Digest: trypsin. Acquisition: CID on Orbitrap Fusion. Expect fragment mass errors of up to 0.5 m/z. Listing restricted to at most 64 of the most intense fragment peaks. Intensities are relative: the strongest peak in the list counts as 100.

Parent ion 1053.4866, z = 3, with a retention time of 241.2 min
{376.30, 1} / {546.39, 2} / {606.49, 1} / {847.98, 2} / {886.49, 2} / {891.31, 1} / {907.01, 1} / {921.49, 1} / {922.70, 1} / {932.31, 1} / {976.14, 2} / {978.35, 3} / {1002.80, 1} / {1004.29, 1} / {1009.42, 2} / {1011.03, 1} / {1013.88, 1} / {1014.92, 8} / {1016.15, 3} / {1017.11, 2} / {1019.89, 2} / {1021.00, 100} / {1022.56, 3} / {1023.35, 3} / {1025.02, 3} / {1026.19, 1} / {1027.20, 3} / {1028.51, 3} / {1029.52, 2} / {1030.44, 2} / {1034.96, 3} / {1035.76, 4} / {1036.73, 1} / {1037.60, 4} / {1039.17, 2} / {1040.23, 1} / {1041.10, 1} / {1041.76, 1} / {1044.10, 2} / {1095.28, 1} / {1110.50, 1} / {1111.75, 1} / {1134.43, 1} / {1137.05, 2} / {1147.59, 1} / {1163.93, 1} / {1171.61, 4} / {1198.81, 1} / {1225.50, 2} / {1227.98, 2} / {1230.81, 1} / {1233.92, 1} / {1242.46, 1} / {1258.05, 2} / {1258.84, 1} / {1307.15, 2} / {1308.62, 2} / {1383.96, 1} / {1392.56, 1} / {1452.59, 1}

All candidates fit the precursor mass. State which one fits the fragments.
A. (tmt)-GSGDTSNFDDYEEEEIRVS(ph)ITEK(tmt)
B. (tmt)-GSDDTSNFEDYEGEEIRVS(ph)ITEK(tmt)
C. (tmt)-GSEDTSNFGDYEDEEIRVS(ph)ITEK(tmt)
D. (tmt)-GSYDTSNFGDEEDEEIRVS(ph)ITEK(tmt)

Which one? A, (tmt)-GSGDTSNFDDYEEEEIRVS(ph)ITEK(tmt).

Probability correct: 98%
Peaks accounted for: 546.39 = b4, 886.49 = y5, 976.14 = y14-98^2+, 978.35 = b8-17, 1021.00 = parent-98^3+, 1025.02 = y14^2+, 1137.05 = b18^2+, 1171.61 = b19-98^2+, 1225.50 = b10, 1227.98 = b20-98^2+